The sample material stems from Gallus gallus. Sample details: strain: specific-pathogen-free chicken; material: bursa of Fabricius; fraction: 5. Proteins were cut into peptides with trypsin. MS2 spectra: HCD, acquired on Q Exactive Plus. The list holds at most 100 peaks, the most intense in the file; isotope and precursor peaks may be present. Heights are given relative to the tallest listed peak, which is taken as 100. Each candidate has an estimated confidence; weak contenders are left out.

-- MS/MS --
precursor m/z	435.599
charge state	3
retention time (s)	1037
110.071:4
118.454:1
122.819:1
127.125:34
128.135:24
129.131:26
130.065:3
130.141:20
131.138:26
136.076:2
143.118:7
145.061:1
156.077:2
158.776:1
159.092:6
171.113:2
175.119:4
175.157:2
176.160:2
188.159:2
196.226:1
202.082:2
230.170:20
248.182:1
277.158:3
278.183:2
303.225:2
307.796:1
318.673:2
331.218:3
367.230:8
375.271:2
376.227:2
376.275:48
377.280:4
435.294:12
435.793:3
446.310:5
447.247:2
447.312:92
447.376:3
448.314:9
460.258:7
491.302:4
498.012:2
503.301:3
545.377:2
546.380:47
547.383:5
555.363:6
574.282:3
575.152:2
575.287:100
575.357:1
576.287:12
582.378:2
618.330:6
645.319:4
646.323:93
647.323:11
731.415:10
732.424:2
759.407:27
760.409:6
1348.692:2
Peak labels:
- reporter, 127.125
- reporter, 128.135
- reporter, 129.131
- reporter, 130.141
- reporter, 131.138
- int(VA-CO), 143.118
- int(VA), 171.113
- whole tag, 230.170
- a1+, 303.225
- b1+, 331.218
- y1+, 376.275
- y1+ isotope, 377.280
- y2+, 447.312
- y2+ isotope, 448.314
- b2+, 460.258
- y3+, 546.380
- y3+ isotope, 547.383
- b3+, 575.287
- b3+ isotope, 576.287
- a4+, 618.330
- b4+, 646.323
- b4+ isotope, 647.323
- a5+, 731.415
- a5+ isotope, 732.424
- b5+, 759.407
- b5+ isotope, 760.409
Putative IDs:
* [+229.1629]-TEDAIVAK[+229.1629] (0.99)
PTMs: a TMT 6/10/11-plex tag on the N-terminus and a TMT 6/10/11-plex tag on K8
Chemical formula: C52[13C]8H103N11[15N]2O18
Explained intensity: 85%
Cleavages seen: 7 of 7
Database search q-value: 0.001
Order not fixed by the main ion series: none